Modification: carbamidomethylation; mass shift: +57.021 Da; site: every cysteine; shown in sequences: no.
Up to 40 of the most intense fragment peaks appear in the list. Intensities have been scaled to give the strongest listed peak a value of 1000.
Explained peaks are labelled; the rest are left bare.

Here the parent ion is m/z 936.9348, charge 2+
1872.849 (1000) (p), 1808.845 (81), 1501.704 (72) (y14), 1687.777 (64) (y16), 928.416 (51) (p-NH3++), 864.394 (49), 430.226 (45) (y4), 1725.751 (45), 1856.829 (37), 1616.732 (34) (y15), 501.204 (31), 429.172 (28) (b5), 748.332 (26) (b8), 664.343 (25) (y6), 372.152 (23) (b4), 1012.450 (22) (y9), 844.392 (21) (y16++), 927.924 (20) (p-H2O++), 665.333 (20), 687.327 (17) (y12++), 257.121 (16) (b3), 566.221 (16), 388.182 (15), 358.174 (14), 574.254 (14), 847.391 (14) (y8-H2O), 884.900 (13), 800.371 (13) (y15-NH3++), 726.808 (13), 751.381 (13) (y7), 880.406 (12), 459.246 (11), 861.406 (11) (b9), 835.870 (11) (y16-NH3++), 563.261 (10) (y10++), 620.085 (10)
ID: NAAN[Deamidated]GATFLM[Oxidation]NSPHPADK, probable
Modified residues: deamidation on N4 and oxidation on M10
Formula: C79H121N23O28S
Precursor mass error: +4.2 ppm
Matched intensity: 80%
Bond coverage: 10 of 17
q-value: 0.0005
Protein match: Pyruvate flavodoxin/ferredoxin oxidoreductase domain protein (Amuc_0799, B2UQ98)
Protein positions: 516-533
Neutral mass: 1871.855 Da
Order not shown by the fragments: N1-A2, T7-F8, M10-N11, P13-H14, P15-K18

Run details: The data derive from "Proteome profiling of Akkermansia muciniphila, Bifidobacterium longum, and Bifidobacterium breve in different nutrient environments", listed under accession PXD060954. The biological material was derived from Akkermansia muciniphila ATCC BAA-835. The sample: strain: ATCC BAA-835; treatment: monoculture; medium: BHI base medium; material: cell pellet; time: 24 h. The peptides result from digestion with trypsin. The mass spectrometer used for acquisition was timsTOF Pro.